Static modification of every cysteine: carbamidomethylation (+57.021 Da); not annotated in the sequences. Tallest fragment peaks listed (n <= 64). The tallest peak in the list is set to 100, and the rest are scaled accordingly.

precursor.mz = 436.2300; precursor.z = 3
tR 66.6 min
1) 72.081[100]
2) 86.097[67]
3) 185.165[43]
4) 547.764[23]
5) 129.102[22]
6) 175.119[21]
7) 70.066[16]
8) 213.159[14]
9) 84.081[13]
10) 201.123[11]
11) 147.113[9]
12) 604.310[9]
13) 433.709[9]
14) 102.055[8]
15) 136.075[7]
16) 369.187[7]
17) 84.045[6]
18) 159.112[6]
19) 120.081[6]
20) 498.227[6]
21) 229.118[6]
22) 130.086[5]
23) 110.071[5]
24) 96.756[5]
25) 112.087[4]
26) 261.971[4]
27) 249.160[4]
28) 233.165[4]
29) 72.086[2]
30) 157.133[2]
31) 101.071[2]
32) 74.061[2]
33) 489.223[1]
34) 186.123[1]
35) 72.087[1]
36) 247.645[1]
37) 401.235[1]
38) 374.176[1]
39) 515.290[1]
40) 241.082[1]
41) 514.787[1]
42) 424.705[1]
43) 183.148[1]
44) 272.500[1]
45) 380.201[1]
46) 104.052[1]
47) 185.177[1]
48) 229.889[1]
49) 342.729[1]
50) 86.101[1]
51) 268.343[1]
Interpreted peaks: 72.081 -> imm V, 84.045 -> imm E-H2O, 86.097 -> imm L/I, 102.055 -> imm E, 112.087 -> imm R-NH3, 136.075 -> imm Y, 175.119 -> y1+, 185.165 -> a2+, 201.123 -> int(VE-CO), 213.159 -> b2+, 229.118 -> int(VE), 247.645 -> y3++, 369.187 -> y5++, 424.705 -> y6-H2O++, 433.709 -> y6++, 489.223 -> y7-H2O++, 498.227 -> y7++, 547.764 -> y8++, 604.310 -> y9++
Top hit: VLVEENEYRR (0.99)
Mods: none; Elemental formula: C56H91N17O19; Calculated monoisotopic mass: 1305.6677 Da; Intensity explained: 74%; Bond coverage: 7 of 9; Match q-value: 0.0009; Source protein: Clathrin heavy chain (TRIADDRAFT_51044, B3SAN9); Residues: 961-970; Order not shown by the fragments: N6-E7, Y8-R9

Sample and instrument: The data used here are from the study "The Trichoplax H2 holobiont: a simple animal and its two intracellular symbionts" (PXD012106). Sample origin: Trichoplax sp. H2. Sample conditions: material: whole animals. The enzyme used for digestion was trypsin. Tandem mass spectra were obtained on Q Exactive by means of HCD fragmentation.